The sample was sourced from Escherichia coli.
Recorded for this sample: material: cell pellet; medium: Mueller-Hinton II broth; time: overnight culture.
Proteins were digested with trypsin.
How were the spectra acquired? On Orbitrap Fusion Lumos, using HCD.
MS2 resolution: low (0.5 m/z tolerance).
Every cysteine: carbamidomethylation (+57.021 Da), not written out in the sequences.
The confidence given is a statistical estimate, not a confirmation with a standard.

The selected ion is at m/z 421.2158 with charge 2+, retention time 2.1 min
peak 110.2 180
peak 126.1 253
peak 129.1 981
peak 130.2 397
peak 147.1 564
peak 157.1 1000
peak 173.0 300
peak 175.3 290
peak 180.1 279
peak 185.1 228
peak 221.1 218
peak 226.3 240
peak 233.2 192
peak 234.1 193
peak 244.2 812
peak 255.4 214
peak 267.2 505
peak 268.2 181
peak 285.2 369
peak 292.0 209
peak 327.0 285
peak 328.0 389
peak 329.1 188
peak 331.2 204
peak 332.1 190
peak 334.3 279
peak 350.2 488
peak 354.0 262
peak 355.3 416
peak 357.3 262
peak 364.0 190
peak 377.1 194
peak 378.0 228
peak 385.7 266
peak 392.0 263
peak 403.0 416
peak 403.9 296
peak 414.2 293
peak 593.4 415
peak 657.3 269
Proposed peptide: ALM[Oxidation]HEPK
Probability: 0.99
Modified residues: oxidation on M3
Molecular formula: C36H60N10O11S
Theoretical neutral mass: 840.4164 Da
Backbone bonds with an ion: 4 of 6
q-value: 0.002
Protein match: Uncharacterized ABC transporter ATP-binding protein YadG (yadG, P36879)
Taxon: Escherichia coli
Observed mass: 840.417 Da
Peaks accounted for: 147.1 y1 | 244.2 y2 | 657.3 y5 | 385.7 y6^2+ | 185.1 b2 | 129.1 y1-H2O | 157.1 a2 | 110.2 immonium H